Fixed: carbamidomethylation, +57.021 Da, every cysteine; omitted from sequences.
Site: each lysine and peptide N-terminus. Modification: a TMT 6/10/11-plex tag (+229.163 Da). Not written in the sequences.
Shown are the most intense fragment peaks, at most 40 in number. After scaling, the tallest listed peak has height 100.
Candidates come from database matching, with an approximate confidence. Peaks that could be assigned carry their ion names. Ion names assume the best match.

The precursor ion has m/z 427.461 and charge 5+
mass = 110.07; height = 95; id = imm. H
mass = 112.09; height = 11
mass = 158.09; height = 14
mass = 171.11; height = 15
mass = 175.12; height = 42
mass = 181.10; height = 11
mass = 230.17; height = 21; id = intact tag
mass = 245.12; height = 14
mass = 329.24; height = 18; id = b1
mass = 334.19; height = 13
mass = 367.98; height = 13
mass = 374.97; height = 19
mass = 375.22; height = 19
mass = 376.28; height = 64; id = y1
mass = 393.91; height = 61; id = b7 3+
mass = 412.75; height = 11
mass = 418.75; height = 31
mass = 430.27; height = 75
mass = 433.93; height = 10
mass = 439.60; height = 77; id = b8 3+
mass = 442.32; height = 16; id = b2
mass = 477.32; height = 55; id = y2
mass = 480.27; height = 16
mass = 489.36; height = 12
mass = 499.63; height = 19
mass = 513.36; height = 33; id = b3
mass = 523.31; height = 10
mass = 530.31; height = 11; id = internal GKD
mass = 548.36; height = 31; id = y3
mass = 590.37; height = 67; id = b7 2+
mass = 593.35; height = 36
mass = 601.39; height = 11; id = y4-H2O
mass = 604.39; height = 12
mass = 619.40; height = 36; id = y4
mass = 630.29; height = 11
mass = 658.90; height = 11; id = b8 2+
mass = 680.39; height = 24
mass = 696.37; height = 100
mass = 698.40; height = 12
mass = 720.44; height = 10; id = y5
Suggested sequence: VIAHGKDHPTAATK
Certainty: confident
Formula: C87[13C]12H164N23[15N]3O25
Monoisotopic mass: 2132.2675 Da
Observed mass: 2132.269 Da
Stretches of unproven order: H4-D7

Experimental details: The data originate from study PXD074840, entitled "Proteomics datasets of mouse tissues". The sample was taken from Mus musculus. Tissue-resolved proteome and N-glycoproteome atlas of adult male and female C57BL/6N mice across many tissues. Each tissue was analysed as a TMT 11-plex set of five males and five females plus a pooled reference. The sample: strain: C57BL/6N; sex: male and female mixed in TMT set. Digest: trypsin. The mass spectrometer used was Orbitrap Exploris 240, with HCD as the fragmentation method.